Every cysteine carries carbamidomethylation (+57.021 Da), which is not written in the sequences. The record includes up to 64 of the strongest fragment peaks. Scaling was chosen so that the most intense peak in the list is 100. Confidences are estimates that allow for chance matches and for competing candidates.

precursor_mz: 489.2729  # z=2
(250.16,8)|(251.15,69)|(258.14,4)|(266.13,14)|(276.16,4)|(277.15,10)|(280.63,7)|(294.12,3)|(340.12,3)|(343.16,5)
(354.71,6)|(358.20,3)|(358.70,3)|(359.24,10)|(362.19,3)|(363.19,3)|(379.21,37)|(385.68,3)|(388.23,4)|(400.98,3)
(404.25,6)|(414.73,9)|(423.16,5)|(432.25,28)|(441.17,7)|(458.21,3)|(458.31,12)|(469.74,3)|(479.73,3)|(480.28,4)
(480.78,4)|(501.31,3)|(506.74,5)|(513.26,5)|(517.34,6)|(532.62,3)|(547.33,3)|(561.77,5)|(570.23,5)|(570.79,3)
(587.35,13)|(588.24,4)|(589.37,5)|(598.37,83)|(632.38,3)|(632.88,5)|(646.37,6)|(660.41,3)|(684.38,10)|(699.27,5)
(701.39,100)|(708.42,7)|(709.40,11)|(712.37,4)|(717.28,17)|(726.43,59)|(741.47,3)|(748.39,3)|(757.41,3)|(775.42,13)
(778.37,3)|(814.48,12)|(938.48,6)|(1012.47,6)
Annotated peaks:
mz,ion
701.39,y6
587.35,y5
458.31,y4
814.48,y7
277.15,b2
684.38,y6-NH3
359.24,y3
343.16,int NEV
Likeliest peptide: YINEVLAR
Assignment confidence: 98%
Mods: none
Formula: C44H72N12O13
Monoisotopic mass: 976.5342 Da
Explained intensity: 24%
Bonds covered: 5 of 7
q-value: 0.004
Protein match: Sigma-54 dependent transcriptional regulator, Fis family (MXAN_4020, Q1D574)
Probably mixed in: DSHTFEVNSYEELKEK, 4+, precursor 489.48. Ions: y2 276.16, b3 340.12, y3 404.25, b4 441.17, y4 517.34, b5 588.24, y5 646.37, b6 717.28, y6 775.42, y7 938.48

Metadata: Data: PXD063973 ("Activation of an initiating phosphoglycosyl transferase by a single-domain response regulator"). The sample material stems from Myxococcus xanthus DK 1622. Sample details: strain: DK1622 background; material: cells. Cleaved with trypsin. These are HCD spectra acquired on Orbitrap Exploris 480.